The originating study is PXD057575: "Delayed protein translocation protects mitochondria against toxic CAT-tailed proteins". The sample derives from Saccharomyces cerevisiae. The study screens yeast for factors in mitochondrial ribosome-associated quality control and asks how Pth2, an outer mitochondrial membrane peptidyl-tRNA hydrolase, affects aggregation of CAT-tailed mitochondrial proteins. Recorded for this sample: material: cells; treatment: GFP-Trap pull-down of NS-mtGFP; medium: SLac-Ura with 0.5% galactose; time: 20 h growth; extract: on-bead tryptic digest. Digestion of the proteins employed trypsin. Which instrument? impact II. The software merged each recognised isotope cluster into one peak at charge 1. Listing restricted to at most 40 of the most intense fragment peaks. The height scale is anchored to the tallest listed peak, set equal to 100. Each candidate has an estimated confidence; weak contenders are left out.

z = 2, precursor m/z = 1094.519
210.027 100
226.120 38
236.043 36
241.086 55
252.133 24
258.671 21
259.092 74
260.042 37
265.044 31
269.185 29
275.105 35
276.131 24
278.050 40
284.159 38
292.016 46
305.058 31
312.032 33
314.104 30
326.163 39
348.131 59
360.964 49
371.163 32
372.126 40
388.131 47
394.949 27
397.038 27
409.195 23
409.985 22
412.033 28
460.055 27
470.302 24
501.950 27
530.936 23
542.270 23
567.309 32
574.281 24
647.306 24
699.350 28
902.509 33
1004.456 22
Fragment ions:
647.306 → y5
1004.456 → y8 +DEL
259.092 → b2 +(ac)-SE
388.131 → b3 +E
241.086 → b2-H2O
Suggested sequence: (ac)-SEEFPTPQLLDELEDQQK (0.60)
Precursor neutral mass: 2187.023 Da